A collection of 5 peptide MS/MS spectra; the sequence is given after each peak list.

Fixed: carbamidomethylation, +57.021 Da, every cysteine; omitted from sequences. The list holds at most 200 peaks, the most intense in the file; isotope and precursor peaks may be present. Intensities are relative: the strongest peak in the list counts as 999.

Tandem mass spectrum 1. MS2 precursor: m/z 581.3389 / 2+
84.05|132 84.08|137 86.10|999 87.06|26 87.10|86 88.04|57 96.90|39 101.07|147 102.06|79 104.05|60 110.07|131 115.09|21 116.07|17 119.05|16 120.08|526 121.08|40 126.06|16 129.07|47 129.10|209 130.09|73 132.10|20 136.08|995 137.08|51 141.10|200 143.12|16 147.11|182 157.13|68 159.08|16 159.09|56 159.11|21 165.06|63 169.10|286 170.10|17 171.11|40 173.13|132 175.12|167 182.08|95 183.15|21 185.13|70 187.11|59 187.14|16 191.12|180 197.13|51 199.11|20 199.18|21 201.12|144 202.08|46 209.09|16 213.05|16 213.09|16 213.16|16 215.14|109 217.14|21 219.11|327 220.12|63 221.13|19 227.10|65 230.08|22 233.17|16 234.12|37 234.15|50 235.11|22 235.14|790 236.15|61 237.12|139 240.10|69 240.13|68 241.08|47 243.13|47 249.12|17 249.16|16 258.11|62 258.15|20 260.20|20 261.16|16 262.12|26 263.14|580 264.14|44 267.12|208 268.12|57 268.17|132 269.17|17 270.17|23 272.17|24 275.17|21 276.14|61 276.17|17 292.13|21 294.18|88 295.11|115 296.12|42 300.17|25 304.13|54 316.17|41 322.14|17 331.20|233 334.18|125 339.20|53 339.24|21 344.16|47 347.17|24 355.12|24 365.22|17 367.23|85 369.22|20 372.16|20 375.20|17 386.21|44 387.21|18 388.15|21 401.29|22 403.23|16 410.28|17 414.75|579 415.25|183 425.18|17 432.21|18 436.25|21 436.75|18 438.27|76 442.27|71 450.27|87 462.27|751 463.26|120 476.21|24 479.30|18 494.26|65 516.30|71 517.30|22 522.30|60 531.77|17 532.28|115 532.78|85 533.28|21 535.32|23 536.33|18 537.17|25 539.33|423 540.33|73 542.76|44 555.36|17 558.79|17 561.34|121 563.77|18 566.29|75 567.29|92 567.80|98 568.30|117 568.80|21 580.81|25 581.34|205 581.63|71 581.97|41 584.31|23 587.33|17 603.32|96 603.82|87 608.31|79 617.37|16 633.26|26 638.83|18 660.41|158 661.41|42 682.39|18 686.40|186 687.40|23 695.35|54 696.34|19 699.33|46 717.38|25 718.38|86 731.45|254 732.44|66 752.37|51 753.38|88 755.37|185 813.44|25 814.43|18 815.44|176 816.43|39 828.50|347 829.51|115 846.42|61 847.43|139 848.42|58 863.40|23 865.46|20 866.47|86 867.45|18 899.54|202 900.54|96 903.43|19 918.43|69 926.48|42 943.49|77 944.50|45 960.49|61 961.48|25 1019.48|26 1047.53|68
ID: YVAPAVVPAFK (0.99)
PTMs: none
Source protein: Uncharacterized protein (Dmel\CG11345, Q9VZC0)
Fragment annotation:
- 147.11: y1 +K
- 294.18: y2 +F
- 365.22: y3 +A
- 462.27: y4 +P
- 561.34: y5 +V
- 660.41: y6 +V
- 731.45: y7 +A
- 828.50: y8 +P
- 414.75: y8++
- 899.54: y9 +A
- 450.27: y9++
- 263.14: b2 +YV
- 334.18: b3 +A
- 129.10: y1-H2O
- 130.09: y1-NH3
- 276.17: y2-H2O
- 316.17: b3-H2O
- 682.39: b7-H2O
- 235.14: a2
- 581.34: precursor++
- 240.13: int APA
- 268.17: int VAP
- 339.20: int VAPA
- 367.23: int PAVV
- 535.32: int PAVVPA
- 84.08: imm K-NH3
- 120.08: imm F
- 136.08: imm Y
- 121.08: imm F M+1
- 137.08: imm Y M+1
- 236.15: a2 M+1
- 264.14: b2 M+1
- 269.17: int VAP M+1
- 415.25: y8++ M+1
- 661.41: y6 M+1
- 900.54: y9 M+1

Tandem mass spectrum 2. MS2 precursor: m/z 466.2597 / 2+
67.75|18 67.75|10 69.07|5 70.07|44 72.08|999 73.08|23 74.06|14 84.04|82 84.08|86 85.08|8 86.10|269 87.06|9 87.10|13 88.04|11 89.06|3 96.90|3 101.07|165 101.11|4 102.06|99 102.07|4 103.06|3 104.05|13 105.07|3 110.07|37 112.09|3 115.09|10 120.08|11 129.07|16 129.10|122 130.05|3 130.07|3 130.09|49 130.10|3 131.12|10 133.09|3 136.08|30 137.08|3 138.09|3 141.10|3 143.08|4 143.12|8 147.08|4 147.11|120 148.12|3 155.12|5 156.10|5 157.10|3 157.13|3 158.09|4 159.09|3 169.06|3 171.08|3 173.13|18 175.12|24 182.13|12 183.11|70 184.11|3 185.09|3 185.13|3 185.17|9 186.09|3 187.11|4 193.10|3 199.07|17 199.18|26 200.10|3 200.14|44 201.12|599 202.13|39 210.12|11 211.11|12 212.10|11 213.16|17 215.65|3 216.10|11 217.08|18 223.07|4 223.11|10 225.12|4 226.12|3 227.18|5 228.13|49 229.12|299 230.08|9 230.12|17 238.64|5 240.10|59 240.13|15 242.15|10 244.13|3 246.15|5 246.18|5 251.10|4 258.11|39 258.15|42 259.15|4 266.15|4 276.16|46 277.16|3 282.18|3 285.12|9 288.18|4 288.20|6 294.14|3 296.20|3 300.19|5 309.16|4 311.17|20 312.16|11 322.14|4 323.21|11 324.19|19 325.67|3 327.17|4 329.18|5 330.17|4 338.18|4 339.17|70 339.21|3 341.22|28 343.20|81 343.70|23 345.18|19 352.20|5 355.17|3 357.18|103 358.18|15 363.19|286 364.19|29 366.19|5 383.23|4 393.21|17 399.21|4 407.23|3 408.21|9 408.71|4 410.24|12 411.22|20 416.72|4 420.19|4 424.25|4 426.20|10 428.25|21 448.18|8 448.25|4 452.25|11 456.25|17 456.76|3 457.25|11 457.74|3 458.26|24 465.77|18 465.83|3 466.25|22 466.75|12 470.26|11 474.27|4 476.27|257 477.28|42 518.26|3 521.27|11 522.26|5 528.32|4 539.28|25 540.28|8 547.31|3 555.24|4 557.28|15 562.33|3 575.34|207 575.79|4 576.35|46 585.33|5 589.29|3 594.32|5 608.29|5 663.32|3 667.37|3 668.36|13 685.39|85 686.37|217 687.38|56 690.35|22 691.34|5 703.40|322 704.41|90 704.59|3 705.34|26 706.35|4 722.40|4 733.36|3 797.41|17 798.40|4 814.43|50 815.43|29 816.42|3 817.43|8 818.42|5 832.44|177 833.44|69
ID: VEQVLSEK (0.99)
PTMs: none
Fragment annotation:
- 147.11: y1 +K
- 276.16: y2 +E
- 363.19: y3 +S
- 476.27: y4 +L
- 238.64: y4++
- 575.34: y5 +V
- 288.18: y5++
- 703.40: y6 +Q
- 352.20: y6++
- 832.44: y7 +E
- 416.72: y7++
- 229.12: b2 +VE
- 357.18: b3 +Q
- 456.25: b4 +V
- 129.10: y1-H2O
- 130.09: y1-NH3
- 258.15: y2-H2O
- 345.18: y3-H2O
- 458.26: y4-H2O
- 685.39: y6-H2O
- 686.37: y6-NH3
- 343.20: y6-H2O++
- 814.43: y7-H2O
- 408.21: y7-NH3++
- 211.11: b2-H2O
- 339.17: b3-H2O
- 201.12: a2
- 329.18: a3
- 428.25: a4
- 185.17: int VL-CO
- 199.07: int SE-H2O
- 200.14: int QV-CO
- 213.16: int VL
- 217.08: int SE
- 228.13: int QV
- 240.10: int EQ-H2O
- 258.11: int EQ
- 282.18: int VLS-H2O
- 300.19: int VLS
- 312.16: int LSE-H2O
- 330.17: int LSE
- 341.22: int QVL
- 470.26: int EQVL
- 72.08: imm V
- 84.04: imm E-H2O
- 84.08: imm K-NH3
- 86.10: imm L/I
- 101.07: imm Q
- 101.11: imm K
- 102.06: imm E
- 73.08: imm V M+1
- 85.08: imm K-NH3 M+1
- 87.10: imm L/I M+1
- 102.07: imm Q M+1
- 103.06: imm E M+1
- 148.12: y1 M+1
- 202.13: a2 M+1
- 230.12: b2 M+1
- 259.15: y2-H2O M+1
- 277.16: y2 M+1
- 343.70: y6-H2O++ M+1
- 358.18: b3 M+1
- 364.19: y3 M+1
- 408.71: y7-NH3++ M+1
- 477.28: y4 M+1
- 576.35: y5 M+1
- 687.38: y6-NH3 M+1
- 704.41: y6 M+1
- 815.43: y7-H2O M+1
- 833.44: y7 M+1

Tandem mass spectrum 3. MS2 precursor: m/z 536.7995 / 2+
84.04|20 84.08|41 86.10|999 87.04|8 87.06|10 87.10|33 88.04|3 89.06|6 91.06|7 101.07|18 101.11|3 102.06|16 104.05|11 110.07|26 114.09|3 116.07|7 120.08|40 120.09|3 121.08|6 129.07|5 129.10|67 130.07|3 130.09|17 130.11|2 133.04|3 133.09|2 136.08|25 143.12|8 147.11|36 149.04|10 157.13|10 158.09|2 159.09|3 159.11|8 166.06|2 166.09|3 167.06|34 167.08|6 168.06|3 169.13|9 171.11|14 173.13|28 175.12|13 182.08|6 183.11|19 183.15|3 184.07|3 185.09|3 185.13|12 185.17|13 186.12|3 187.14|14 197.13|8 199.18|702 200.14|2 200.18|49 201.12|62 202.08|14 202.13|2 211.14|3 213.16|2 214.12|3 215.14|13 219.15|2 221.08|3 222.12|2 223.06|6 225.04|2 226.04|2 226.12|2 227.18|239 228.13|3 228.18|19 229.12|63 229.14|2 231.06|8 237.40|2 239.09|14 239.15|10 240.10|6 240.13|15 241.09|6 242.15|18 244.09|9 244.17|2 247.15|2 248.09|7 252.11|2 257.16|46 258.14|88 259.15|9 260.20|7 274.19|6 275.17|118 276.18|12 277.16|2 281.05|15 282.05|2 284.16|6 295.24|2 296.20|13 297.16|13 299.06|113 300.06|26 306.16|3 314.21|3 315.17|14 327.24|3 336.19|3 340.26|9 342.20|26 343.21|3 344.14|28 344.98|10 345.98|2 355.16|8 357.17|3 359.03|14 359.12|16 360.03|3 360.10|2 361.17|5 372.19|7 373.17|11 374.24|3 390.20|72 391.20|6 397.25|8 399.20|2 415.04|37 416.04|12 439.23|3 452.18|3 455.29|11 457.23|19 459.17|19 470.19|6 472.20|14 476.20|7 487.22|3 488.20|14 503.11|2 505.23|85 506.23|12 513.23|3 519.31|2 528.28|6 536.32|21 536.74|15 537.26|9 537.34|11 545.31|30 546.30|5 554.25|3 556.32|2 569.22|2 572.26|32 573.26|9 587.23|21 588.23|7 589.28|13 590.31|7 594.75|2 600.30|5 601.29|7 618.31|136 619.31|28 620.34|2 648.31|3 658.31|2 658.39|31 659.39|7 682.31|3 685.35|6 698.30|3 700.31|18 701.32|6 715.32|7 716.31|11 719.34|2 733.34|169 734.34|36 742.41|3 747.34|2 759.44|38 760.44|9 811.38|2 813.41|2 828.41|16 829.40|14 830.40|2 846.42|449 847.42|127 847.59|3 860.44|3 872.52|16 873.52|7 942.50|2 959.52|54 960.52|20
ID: LILDIDDQK (0.99)
PTMs: none
Source protein: Farmer, isoform H (frm, B7Z0B9)
Fragment annotation:
- 147.11: y1 +K
- 275.17: y2 +Q
- 390.20: y3 +D
- 505.23: y4 +D
- 618.31: y5 +I
- 733.34: y6 +D
- 846.42: y7 +L
- 227.18: b2 +LI
- 340.26: b3 +L
- 455.29: b4 +D
- 129.10: y1-H2O
- 130.09: y1-NH3
- 257.16: y2-H2O
- 258.14: y2-NH3
- 372.19: y3-H2O
- 373.17: y3-NH3
- 487.22: y4-H2O
- 488.20: y4-NH3
- 600.30: y5-H2O
- 601.29: y5-NH3
- 715.32: y6-H2O
- 716.31: y6-NH3
- 828.41: y7-H2O
- 829.40: y7-NH3
- 199.18: a2
- 528.28: precursor-NH3++
- 201.12: int LD-CO
- 229.12: int LD
- 231.06: int DD
- 244.09: int DQ
- 342.20: int ILD
- 344.14: int DID
- 359.12: int DDQ
- 457.23: int LDID
- 459.17: int DIDD
- 472.20: int IDDQ
- 84.04: imm Q-NH3
- 84.08: imm K-NH3
- 86.10: imm L/I
- 88.04: imm D
- 101.07: imm Q
- 101.11: imm K
- 87.10: imm L/I M+1
- 130.11: y1-H2O M+1
- 200.18: a2 M+1
- 202.13: int LD-CO M+1
- 228.18: b2 M+1
- 259.15: y2-NH3 M+1
- 276.18: y2 M+1
- 343.21: int ILD M+1
- 391.20: y3 M+1
- 506.23: y4 M+1
- 619.31: y5 M+1
- 734.34: y6 M+1
- 830.40: y7-NH3 M+1
- 847.42: y7 M+1

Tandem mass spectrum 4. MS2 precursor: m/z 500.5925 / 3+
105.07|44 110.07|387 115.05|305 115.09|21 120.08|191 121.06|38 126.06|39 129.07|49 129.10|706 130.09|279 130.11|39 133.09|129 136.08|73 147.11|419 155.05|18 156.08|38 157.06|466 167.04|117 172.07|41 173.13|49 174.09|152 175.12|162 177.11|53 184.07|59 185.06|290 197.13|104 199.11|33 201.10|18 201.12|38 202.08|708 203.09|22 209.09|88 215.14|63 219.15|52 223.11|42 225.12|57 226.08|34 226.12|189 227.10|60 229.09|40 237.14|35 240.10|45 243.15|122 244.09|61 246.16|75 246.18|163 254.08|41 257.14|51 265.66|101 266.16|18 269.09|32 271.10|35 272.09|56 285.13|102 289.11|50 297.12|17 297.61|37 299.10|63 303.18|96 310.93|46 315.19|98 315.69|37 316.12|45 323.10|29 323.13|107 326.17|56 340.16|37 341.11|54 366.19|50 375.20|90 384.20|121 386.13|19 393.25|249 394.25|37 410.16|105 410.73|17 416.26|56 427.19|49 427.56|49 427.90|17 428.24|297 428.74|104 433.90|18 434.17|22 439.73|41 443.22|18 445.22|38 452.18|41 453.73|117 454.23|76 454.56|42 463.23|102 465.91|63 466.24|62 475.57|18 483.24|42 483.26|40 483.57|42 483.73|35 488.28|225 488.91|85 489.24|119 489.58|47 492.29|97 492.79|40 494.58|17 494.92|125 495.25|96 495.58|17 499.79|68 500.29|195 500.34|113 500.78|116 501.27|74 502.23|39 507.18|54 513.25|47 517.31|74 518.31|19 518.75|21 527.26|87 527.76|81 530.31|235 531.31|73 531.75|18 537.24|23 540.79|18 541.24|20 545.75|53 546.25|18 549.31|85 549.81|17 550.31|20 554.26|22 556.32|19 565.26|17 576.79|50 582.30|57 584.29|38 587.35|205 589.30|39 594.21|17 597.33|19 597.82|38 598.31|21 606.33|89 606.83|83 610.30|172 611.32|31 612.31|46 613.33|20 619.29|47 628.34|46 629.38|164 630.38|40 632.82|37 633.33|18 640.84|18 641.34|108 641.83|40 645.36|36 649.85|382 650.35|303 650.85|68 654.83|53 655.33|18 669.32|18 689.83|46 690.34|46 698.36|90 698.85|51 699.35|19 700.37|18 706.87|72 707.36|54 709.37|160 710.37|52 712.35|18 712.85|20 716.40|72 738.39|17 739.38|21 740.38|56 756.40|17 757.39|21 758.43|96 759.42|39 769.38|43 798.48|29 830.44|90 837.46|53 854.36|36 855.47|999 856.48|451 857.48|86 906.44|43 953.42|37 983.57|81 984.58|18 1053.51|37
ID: SNSNNKPEVHFVK (0.99)
PTMs: none
Source protein: RE59605p (TwdlN, Q8IGM9)
Fragment annotation:
- 147.11: y1 +K
- 246.18: y2 +V
- 393.25: y3 +F
- 197.13: y3++
- 530.31: y4 +H
- 265.66: y4++
- 629.38: y5 +V
- 315.19: y5++
- 758.43: y6 +E
- 855.47: y7 +P
- 428.24: y7++
- 983.57: y8 +K
- 492.29: y8++
- 549.31: y9++ +N
- 606.33: y10++ +N
- 649.85: y11++ +S
- 706.87: y12++ +N
- 202.08: b2 +SN
- 289.11: b3 +S
- 554.26: b10++
- 129.10: y1-H2O
- 130.09: y1-NH3
- 837.46: y7-H2O
- 597.82: y10-NH3++
- 640.84: y11-H2O++
- 641.34: y11-NH3++
- 698.36: y12-NH3++
- 184.07: b2-H2O
- 185.06: b2-NH3
- 271.10: b3-H2O
- 272.09: b3-NH3
- 386.13: b4-NH3
- 427.19: b8-H2O++
- 545.75: b10-NH3++
- 619.29: b11-NH3++
- 174.09: a2
- 494.92: precursor-NH3+++
- 199.11: int PE-CO
- 201.10: int NN-CO
- 209.09: int PE-H2O
- 227.10: int PE
- 229.09: int NN
- 237.14: int VH
- 243.15: int NK
- 257.14: int HF-CO
- 285.13: int HF
- 316.12: int NSN
- 326.17: int PEV
- 384.20: int VHF
- 463.23: int PEVH
- 610.30: int PEVHF
- 709.37: int PEVHFV
- 110.07: imm H
- 120.08: imm F
- 130.11: y1-H2O M+1
- 203.09: b2 M+1
- 266.16: y4++ M+1
- 315.69: y5++ M+1
- 394.25: y3 M+1
- 428.74: y7++ M+1
- 495.25: precursor-NH3+++ M+1
- 495.58: precursor-NH3+++ M+2
- 531.31: y4 M+1
- 546.25: b10-NH3++ M+1
- 549.81: y9++ M+1
- 550.31: y9++ M+2
- 598.31: y10-NH3++ M+1
- 630.38: y5 M+1
- 641.83: y11-NH3++ M+1
- 650.35: y11++ M+1
- 650.85: y11++ M+2
- 710.37: int PEVHFV M+1
- 856.48: y7 M+1
- 857.48: y7 M+2
- 984.58: y8 M+1

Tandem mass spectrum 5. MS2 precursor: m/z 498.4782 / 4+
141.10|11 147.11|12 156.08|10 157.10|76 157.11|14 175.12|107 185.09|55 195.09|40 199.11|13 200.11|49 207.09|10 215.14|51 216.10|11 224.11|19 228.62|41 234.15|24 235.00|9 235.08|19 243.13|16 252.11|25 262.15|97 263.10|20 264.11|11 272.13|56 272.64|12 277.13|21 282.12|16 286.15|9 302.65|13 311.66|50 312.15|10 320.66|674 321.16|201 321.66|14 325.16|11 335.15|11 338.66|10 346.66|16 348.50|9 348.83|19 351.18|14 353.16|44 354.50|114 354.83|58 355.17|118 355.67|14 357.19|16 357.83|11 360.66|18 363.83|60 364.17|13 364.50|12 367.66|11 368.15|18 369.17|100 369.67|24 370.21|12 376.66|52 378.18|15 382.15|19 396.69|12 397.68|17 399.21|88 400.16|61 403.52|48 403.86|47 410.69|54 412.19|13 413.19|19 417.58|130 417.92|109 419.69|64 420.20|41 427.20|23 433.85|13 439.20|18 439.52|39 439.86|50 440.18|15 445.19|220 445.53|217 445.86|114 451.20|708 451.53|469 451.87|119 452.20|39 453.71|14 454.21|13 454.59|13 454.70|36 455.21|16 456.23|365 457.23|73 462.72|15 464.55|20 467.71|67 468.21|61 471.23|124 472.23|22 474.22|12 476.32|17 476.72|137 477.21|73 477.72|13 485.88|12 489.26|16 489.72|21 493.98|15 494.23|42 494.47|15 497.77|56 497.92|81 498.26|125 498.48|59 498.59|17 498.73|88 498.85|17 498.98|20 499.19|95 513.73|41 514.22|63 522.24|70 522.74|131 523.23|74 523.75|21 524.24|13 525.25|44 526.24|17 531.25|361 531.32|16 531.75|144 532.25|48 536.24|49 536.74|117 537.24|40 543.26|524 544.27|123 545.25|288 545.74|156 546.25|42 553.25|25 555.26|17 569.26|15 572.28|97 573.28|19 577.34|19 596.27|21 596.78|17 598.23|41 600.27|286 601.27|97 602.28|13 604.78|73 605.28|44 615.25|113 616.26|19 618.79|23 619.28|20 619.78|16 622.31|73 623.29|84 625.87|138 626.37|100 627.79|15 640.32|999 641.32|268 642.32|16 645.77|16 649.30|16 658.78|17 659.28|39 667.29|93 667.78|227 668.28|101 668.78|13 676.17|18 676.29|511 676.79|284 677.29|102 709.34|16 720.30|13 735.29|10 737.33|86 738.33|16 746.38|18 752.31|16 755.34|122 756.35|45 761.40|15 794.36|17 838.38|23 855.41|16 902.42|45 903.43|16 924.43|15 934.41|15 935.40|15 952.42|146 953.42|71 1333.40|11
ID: REANEHTNHFDPSGHSR (0.99)
PTMs: none
Source protein: RH17958p (p8, Q9VKC5)
Fragment annotation:
- 175.12: y1 +R
- 262.15: y2 +S
- 399.21: y3 +H
- 200.11: y3++
- 456.23: y4 +G
- 228.62: y4++
- 543.26: y5 +S
- 272.13: y5++
- 640.32: y6 +P
- 320.66: y6++
- 755.34: y7 +D
- 378.18: y7++
- 902.42: y8 +F
- 627.79: y11++ +TNH
- 464.55: y12+++ +H
- 286.15: b2 +RE
- 357.19: b3 +A
- 471.23: b4 +N
- 600.27: b5 +E
- 737.33: b6 +H
- 369.17: b6++
- 838.38: b7 +T
- 419.69: b7++
- 952.42: b8 +N
- 476.72: b8++
- 545.25: b9++ +H
- 363.83: b9+++
- 676.29: b11++ +FD
- 451.20: b11+++
- 157.11: y1-H2O
- 439.20: y4-NH3
- 525.25: y5-H2O
- 622.31: y6-H2O
- 623.29: y6-NH3
- 311.66: y6-H2O++
- 312.15: y6-NH3++
- 720.30: b6-NH3
- 360.66: b6-NH3++
- 410.69: b7-H2O++
- 934.41: b8-H2O
- 467.71: b8-H2O++
- 536.24: b9-H2O++
- 667.29: b11-H2O++
- 667.78: b11-NH3++
- 572.28: a5
- 709.34: a6
- 924.43: a8
- 493.98: precursor-H2O++++
- 498.48: precursor++++
- 157.10: int PS-CO
- 185.09: int PS
- 195.09: int GH
- 216.10: int TN
- 224.11: int NH-CO
- 252.11: int NH
- 263.10: int FD
- 264.11: int SGH-H2O
- 282.12: int SGH
- 353.16: int HTN
- 368.15: int EHT
- 400.16: int HFD
- 272.64: y5++ M+1
- 321.16: y6++ M+1
- 321.66: y6++ M+2
- 364.17: b9+++ M+1
- 369.67: b6++ M+1
- 420.20: b7++ M+1
- 451.53: b11+++ M+1
- 451.87: b11+++ M+2
- 452.20: b11+++ M+3
- 457.23: y4 M+1
- 468.21: b8-H2O++ M+1
- 477.21: b8++ M+1
- 477.72: b8++ M+2
- 498.73: precursor++++ M+1
- 498.98: precursor++++ M+2
- 544.27: y5 M+1
- 545.74: b9++ M+1
- 546.25: b9++ M+2
- 573.28: a5 M+1
- 601.27: b5 M+1
- 602.28: b5 M+2
- 641.32: y6 M+1
- 642.32: y6 M+2
- 668.28: b11-NH3++ M+1
- 668.78: b11-NH3++ M+2
- 676.79: b11++ M+1
- 677.29: b11++ M+2
- 738.33: b6 M+1
- 935.40: b8-H2O M+1
- 953.42: b8 M+1

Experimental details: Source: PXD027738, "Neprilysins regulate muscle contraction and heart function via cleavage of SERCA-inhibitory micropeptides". The sample analysed here came from Drosophila melanogaster. The study asks how the Drosophila endopeptidase Neprilysin 4 (Nep4) regulates SERCA-inhibitory Sarcolamban micropeptides, and through them muscle contraction and heart function. In this dataset, anti-GFP pull-downs from third instar larvae expressing GFP-tagged Nep4 in muscle were run to find interaction partners. Label-free quantification was planned against GFP-only control genotypes. Protein cleavage by trypsin. What were the spectra measured on? Q Exactive.